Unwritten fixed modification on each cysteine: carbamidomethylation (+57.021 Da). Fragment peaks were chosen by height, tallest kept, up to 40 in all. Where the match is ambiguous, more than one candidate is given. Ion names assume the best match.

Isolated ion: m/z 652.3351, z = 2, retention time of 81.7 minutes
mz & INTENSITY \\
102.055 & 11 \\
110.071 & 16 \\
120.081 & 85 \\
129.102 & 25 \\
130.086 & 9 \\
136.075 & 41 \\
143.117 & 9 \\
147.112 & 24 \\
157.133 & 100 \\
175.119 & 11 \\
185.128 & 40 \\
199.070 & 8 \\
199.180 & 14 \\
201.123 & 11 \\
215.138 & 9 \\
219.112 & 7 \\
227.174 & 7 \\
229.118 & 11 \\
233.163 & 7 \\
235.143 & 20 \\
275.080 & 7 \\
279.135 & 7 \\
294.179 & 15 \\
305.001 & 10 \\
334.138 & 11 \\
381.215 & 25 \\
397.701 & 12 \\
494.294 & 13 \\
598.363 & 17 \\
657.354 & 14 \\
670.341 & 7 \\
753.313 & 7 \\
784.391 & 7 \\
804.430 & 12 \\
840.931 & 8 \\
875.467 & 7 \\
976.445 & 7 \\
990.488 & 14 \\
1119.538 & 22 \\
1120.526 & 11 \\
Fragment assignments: 147.112 is y1, 294.179 is y2, 381.215 is y3, 494.294 is y4, 657.354 is y5, 804.430 is y6, 875.467 is y7, 990.488 is y8, 1119.538 is y9, 185.128 is b2, 129.102 is y1-H2O, 130.086 is y1-NH3, 157.133 is a2, 201.123 is internal LS, 219.112 is internal AF, 334.138 is internal DAF, 102.055 is imm(E), 120.081 is imm(F), 136.075 is imm(Y)
Suggested sequence: ALEDAFYLSFK
Confidence in the match: 0.99
Formula: C63H90N12O18
Calculated mass: 1302.6496 Da
Bonds covered: 9 of 10

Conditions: The proteins were cleaved with trypsin. MS instrument: Q Exactive HF-X | fragmentation: HCD.